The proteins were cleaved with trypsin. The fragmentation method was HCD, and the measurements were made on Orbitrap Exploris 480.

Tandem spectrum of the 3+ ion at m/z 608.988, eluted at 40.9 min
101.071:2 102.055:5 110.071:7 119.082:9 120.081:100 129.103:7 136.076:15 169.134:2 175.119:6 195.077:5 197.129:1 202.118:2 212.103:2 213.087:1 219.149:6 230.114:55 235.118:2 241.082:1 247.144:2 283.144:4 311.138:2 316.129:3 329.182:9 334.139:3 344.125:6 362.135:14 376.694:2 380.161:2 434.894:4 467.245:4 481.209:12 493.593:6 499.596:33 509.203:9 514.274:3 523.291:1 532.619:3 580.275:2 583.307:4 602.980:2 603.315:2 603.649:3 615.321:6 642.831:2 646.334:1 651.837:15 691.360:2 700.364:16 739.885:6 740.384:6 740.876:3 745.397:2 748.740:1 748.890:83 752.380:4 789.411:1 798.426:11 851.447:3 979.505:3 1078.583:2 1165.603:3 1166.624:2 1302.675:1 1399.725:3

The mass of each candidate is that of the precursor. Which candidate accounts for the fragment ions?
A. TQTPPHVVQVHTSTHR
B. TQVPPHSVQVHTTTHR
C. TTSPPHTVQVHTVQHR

B - TQVPPHSVQVHTTTHR. Match counts for b and y ions: 3 for A, 19 for B and 1 for C.

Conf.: very strong, 99%
Fragment assignments: 101.071 [imm(Q)], 110.071 [imm(H)], 169.134 [VP-CO internal], 175.119 [y1+], 197.129 [VP internal], 202.118 [a2+], 212.103 [b2-H2O+], 213.087 [b2-NH3+], 230.114 [b2+], 235.118 [PH internal], 329.182 [b3+], 376.694 [y6++], 499.596 [y13+++], 514.274 [y4+], 523.291 [b5+], 532.619 [y14+++], 583.307 [y10++], 602.980 [p-H2O+++], 603.315 [p-NH3+++], 603.649 [p-NH3+++ iso1], 615.321 [y5+], 642.831 [y11-H2O++], 646.334 [PPHSVQ internal], 651.837 [y11++], 691.360 [y12-H2O++], 700.364 [y12++], 739.885 [y13-H2O++], 740.384 [y13-NH3++], 748.890 [y13++], 752.380 [y6+], 798.426 [y14++], 851.447 [y7+], 979.505 [y8+], 1078.583 [y9+], 1165.603 [y10+], 1302.675 [y11+], 1399.725 [y12+]